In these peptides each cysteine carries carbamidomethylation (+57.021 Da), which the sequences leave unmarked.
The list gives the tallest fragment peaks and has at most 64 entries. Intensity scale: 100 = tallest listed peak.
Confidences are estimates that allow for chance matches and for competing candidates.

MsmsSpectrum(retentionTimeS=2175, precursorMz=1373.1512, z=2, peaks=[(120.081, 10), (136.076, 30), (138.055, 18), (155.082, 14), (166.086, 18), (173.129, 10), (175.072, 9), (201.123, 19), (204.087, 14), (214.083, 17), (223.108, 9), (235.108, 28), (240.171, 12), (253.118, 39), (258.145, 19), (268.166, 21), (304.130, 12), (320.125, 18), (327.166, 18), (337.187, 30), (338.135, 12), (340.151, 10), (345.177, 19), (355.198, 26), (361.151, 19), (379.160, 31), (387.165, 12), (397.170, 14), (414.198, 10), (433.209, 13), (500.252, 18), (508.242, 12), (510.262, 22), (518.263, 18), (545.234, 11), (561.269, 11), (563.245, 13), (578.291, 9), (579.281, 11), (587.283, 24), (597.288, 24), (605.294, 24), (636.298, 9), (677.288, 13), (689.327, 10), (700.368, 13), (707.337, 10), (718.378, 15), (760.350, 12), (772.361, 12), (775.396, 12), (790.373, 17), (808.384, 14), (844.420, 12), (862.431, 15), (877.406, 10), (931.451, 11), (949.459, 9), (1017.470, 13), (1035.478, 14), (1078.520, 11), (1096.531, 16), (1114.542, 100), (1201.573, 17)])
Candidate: TTSGYAGGLSSAYGGLTSPGLSYSLGSSF [highly likely]
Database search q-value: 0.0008
Organism: Homo sapiens
Peptide ends: one end was not made by the enzyme
Order not shown by the fragments: T1-L9, S10-T17, P19-S22, S24-L25
Peak assignments: 120.081 = immonium F | 136.076 = immonium Y | 155.082 = int(PG) | 166.086 = y1 | 173.129 = int(LS-CO) | 175.072 = int(SS) | 201.123 = int(LS) | 235.108 = y2-H2O | 253.118 = y2 | 258.145 = int(GLS) | 268.166 = int(PGL) | 320.125 = int(SYS-H2O) | 338.135 = int(SYS) | 340.151 = y3 | 345.177 = int(GLSS) | 355.198 = int(SPGL) | 379.160 = y4-H2O | 397.170 = y4 | 518.263 = int(PGLSY) | 563.245 = b6-H2O | 579.281 = y6-H2O | 597.288 = y6 | 605.294 = int(PGLSYS) | 677.288 = b8-H2O | 760.350 = y7 | 790.373 = b9-H2O | 808.384 = b9 | 877.406 = b10-H2O | 1035.478 = b12-H2O | 1096.531 = y11-H2O | 1114.542 = y11 | 1201.573 = y12

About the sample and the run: Taxonomy: Homo sapiens. The sample: strain: Panc-1; material: pancreatic ductal adenocarcinoma cells; treatment: pull-down with bait Flag-PAI-1; extract: anti-Flag immunoprecipitate. Peptides were produced with trypsin as the protease. MS2 spectra: HCD, acquired on Q Exactive Plus.